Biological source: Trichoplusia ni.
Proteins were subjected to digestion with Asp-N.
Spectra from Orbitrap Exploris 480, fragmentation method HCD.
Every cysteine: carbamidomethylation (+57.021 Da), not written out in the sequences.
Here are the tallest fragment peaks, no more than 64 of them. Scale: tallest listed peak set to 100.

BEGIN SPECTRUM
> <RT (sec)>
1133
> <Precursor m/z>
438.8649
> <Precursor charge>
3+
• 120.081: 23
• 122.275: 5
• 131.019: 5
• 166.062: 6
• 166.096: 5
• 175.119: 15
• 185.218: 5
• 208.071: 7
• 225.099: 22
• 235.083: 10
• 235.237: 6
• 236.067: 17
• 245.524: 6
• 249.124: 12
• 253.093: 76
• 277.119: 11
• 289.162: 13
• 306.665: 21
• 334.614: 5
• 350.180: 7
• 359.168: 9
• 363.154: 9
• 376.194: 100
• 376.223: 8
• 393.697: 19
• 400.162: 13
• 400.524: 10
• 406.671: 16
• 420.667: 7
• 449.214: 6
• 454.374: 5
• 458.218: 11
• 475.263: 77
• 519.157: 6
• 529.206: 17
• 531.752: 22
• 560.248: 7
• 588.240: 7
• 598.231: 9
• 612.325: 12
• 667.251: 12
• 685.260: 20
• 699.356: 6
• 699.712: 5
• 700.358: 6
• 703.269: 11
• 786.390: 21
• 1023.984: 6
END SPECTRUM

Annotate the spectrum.
- 120.081: imm. F
- 175.119: y(1)
- 225.099: a(2)
- 235.083: b(2)-H2O
- 249.124: FE-CO internal
- 253.093: b(2)
- 277.119: FE internal
- 289.162: y(3)
- 306.665: y(6) 2+
- 350.180: y(7) 2+
- 359.168: y(4)-NH3
- 376.194: y(4)
- 393.697: y(8) 2+
- 400.162: b(3)
- 400.524: y(11) 3+
- 420.667: b(7) 2+
- 449.214: y(9)-H2O 2+
- 458.218: y(9) 2+
- 475.263: y(5)
- 529.206: b(4)
- 531.752: y(10) 2+
- 598.231: b(5)-H2O
- 612.325: y(6)
- 685.260: b(6)-H2O
- 699.356: y(7)
- 703.269: b(6)
- 786.390: y(8)

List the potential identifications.
DHFESSHVSGGR [0.99]